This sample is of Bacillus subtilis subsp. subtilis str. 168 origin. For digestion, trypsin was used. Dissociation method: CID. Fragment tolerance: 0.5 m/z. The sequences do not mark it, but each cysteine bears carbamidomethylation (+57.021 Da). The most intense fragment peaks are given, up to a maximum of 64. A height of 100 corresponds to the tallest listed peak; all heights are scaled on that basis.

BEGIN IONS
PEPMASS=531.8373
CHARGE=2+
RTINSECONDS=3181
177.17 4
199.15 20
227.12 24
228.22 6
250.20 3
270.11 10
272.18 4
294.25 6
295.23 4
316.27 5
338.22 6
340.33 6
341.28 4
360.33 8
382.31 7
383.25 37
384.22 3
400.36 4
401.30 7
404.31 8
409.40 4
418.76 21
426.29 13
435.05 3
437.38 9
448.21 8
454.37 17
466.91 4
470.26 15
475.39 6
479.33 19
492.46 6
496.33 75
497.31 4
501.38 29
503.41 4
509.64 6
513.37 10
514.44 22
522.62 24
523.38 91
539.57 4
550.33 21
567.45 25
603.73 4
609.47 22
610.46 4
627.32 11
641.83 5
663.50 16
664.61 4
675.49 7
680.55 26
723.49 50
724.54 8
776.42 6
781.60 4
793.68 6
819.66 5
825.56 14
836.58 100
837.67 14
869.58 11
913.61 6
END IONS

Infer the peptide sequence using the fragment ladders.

The precursor sits at m/z 531.8373 with charge 2+, so the neutral mass is 1061.660 Da.

y series, reading in from the C-terminus, initial value water plus a proton (19.018):
y2 270.11: +251.09 = a gap, perhaps H + N
y3 383.25: +113.14 = L/I
y4 496.33: +113.08 = L/I
y5 609.47: +113.14 = L/I
y6 723.49: +114.02 = N
y7 836.58: +113.09 = L/I
Intact peptide (MH+) less the final y ion: 226.09 = a gap, perhaps E + P, or L/I + L/I

In the b series, reading runs from the N-terminus and begins at a proton (1.007):
b2 227.12: +226.11 = a gap, perhaps E + P, or L/I + L/I
b3 340.33: +113.21 = L/I
b4 454.37: +114.04 = N
b5 567.45: +113.08 = L/I
b6 680.55: +113.10 = L/I
b7 793.68: +113.13 = L/I
Last b -> MH+ - H2O (whole peptide): 250.98 = a gap, perhaps H + N

Sequence with mass gaps: [gap 226.11]LNLLL[gap 251.09]. Each L may be isoleucine.

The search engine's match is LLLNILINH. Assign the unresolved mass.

The gap of 226.11 is LL, calculated 226.168.
The gap of 251.09 is NH, calculated 251.102.
Whole peptide: calculated 1061.660 Da, measured 1061.660.

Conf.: secure, 99%
Ions assigned:
a_2: 199.15
b_2: 227.12
y_2: 270.11
b_3: 340.33
y_3: 383.25
y_3 iso1: 384.22
y_7++: 418.76
b_4-NH3: 437.38
b_4: 454.37
y_8++: 475.39
y_4-NH3: 479.33
y_4: 496.33
y_4 iso1: 497.31
b_5-NH3: 550.33
b_5: 567.45
y_5: 609.47
y_5 iso1: 610.46
b_6-NH3: 663.50
b_6-NH3 iso1: 664.61
b_6: 680.55
y_6: 723.49
y_6 iso1: 724.54
b_7: 793.68
y_7: 836.58
y_7 iso1: 837.67